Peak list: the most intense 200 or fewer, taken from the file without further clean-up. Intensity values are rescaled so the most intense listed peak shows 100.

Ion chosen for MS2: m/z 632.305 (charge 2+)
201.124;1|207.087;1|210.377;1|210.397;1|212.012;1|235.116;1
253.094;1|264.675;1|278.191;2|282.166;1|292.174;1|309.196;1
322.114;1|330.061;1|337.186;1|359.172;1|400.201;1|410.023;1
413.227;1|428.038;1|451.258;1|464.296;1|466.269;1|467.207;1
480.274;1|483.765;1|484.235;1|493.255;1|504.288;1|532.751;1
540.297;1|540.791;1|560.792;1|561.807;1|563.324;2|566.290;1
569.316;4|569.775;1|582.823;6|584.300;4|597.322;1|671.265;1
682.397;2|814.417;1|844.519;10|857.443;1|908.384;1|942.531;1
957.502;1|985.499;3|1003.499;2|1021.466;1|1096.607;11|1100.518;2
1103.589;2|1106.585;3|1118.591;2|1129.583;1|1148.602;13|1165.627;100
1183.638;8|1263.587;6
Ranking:
- S(+79.97)HDR(+6.02)LPYQR(+6.02) (confidence 0.99)
PTMs: phosphorylation on S1, a heavy SILAC label on R4 and a heavy SILAC label on R9
Molecular formula: C38[13C]12H79N18O18P
Monoisotopic mass: 1262.5960 Da
Explained intensity: 18%
Bond coverage: 6 of 8
Taxon: Homo sapiens
Precursor neutral mass: 1262.595 Da
Order not shown by the fragments: P6-Y7, Q8-R9
Ions assigned: 207.087: b2-H3PO4, 292.174: y2-NH3, 309.196: y2, 322.114: b3-H3PO4, 480.274: y7^2, 484.235: b4-H3PO4, 493.255: b8-H3PO4^2, 540.297: y8-NH3^2, 569.316: y4, 597.322: b5-H3PO4, 682.397: y5, 844.519: y6, 857.443: b7-H3PO4, 985.499: b8-H3PO4, 1096.607: y8

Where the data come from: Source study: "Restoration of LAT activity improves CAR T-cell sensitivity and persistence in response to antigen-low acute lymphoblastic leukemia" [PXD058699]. Sample species: Homo sapiens. Enzymatic digestion was performed using trypsin. Acquisition was done on Q Exactive HF-X. Fragment m/z values are singly charged equivalents where a charge could be assigned, and as recorded otherwise.